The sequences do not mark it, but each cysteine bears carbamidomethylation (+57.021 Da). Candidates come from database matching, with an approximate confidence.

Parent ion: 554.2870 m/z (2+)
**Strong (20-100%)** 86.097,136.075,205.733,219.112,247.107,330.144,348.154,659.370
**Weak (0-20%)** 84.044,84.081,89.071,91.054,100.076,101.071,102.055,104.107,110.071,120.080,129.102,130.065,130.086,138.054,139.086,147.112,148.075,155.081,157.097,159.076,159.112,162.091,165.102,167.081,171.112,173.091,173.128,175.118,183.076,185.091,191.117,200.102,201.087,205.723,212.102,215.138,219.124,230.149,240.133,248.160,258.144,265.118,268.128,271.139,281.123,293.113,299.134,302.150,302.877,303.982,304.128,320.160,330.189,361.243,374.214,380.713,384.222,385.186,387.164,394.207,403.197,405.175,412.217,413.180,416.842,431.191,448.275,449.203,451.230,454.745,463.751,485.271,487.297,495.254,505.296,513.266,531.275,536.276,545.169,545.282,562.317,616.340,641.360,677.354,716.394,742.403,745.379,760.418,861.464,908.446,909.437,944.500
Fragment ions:
y1 +K	147.112
y2 +T	248.160
y3 +I	361.243
y4 +S	448.275
y5 +G	505.296
y6 +G	562.317
y7 +P	659.370
y7 2+	330.189
y8 +T	760.418
y8 2+	380.713
y9 +T	861.464
b2 +(+26)-YG	247.107
b3 +T	348.154
b4 +T	449.203
y1-H2O	129.102
y1-NH3	130.086
y2-H2O	230.149
y7-H2O	641.360
y8-H2O	742.403
y10-NH3 2+	451.230
b3-H2O	330.144
b4-H2O	431.191
a1	162.091
a2	219.112
a3	320.160
prec-H2O 2+	545.282
int PG	155.081
int GT	159.076
int PGG	212.102
int IT	215.138
int GSI-H2O	240.133
int GSI	258.144
int PGGS	299.134
int PGGSI	412.217
int PGGSIT	513.266
imm(K-NH3)	84.081
imm(L/I)	86.097
imm(Y)	136.075
Peptide candidates: {"(+26)-YGTTPGGSITK": 0.80}
Measured neutral mass: 1106.559 Da

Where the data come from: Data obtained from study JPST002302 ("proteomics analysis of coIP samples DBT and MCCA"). The sample was taken from Mus musculus. Sample conditions: genotype: wild type; treatment: anti-MCCA antibody pull-down. Protease: trypsin. These are HCD spectra acquired on Q Exactive.